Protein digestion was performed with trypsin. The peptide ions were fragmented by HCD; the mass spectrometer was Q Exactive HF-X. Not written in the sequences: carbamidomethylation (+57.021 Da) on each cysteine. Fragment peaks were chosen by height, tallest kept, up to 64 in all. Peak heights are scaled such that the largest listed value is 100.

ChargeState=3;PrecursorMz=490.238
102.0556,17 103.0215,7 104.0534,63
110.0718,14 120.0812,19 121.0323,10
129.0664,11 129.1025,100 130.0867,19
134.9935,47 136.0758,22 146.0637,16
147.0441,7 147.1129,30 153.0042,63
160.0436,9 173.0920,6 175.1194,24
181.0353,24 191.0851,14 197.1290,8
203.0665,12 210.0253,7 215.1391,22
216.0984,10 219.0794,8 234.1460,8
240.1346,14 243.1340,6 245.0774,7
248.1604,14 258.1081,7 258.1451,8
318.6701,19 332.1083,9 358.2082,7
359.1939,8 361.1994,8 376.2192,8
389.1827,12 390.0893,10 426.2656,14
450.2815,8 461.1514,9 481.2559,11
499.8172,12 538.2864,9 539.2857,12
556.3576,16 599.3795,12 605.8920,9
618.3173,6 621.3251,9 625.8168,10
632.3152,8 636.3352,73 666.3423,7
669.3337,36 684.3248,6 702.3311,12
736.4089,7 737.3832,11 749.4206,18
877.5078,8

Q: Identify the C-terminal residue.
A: Lysine, i.e. K.

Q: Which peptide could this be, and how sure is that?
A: MSDEEKLPYQTK
ID confidence: 0.99
Competing matches: none found

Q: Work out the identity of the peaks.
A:
imm(E) 102.0556
imm(M) 104.0534
y1-H2O 129.1025
y1-NH3 130.0867
imm(Y) 136.0758
y1 147.1129
a2 191.0851
b2 219.0794
y2 248.1604
y5++ 318.6701
int(SDE) 332.1083
y3-H2O 358.2082
y3-NH3 359.1939
y3 376.2192
int(PYQ) 389.1827
int(SDEE) 461.1514
y4 539.2857
y10++ 625.8168
y5 636.3352
y11++ 669.3337
y6 749.4206
y7 877.5078

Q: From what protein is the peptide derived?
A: High mobility group protein (HMG, D8LKV0), residues 181 to 192.

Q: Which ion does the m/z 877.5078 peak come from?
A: Assignment for m/z 877.5078: y7, i.e. the last 7 residues (KLPYQTK), charge 1+.

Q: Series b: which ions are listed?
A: b2.